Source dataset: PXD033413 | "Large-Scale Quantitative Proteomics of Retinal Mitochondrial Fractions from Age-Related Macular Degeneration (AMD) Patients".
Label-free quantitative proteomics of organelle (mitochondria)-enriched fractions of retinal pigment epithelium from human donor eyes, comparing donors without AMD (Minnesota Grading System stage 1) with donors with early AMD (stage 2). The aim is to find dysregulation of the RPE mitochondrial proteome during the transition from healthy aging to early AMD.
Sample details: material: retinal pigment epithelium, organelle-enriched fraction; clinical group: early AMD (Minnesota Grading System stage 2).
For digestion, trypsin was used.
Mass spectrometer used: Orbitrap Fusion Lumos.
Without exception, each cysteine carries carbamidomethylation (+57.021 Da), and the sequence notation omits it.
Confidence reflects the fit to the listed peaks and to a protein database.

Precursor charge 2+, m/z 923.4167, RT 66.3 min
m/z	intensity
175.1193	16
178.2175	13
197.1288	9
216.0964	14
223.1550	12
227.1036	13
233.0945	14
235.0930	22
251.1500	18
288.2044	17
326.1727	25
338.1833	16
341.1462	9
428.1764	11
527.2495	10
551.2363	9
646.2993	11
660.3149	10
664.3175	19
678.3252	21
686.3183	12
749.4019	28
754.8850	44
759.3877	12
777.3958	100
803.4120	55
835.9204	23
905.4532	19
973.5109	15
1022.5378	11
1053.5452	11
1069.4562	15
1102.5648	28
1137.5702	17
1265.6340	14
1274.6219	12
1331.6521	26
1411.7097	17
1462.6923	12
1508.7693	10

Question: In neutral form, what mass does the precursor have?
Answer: Taking the proton mass 1.00728 off the m/z and then multiplying by 2 gives 1844.819 Da.

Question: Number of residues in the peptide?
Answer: A total of 17 residues.

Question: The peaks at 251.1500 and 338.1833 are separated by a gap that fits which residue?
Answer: Gap 87.0333: serine (S), residue mass 87.0320.

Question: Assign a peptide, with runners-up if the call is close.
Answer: {"HISPDQVPVEYGGTMTD": "99%"}

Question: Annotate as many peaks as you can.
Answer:
777.3958  b7
749.4019  a7
1102.5648  b10
326.1727  int. PVE
235.0930  y2
678.3252  b6
251.1500  b2
338.1833  b3
973.5109  b9
1069.4562  y10
1265.6340  b11
759.3877  b7-H2O
223.1550  a2
1462.6923  b14-H2O
428.1764  int. SPDQ
660.3149  b6-H2O
341.1462  int. PDQ

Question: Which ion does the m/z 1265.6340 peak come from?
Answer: The peak at m/z 1265.6340 comes from b11, that is, the first 11 residues (HISPDQVPVEY), charge 1+.

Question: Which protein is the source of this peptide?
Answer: SEC14-like protein 2 (SEC14L2, O76054), residues 231 to 247.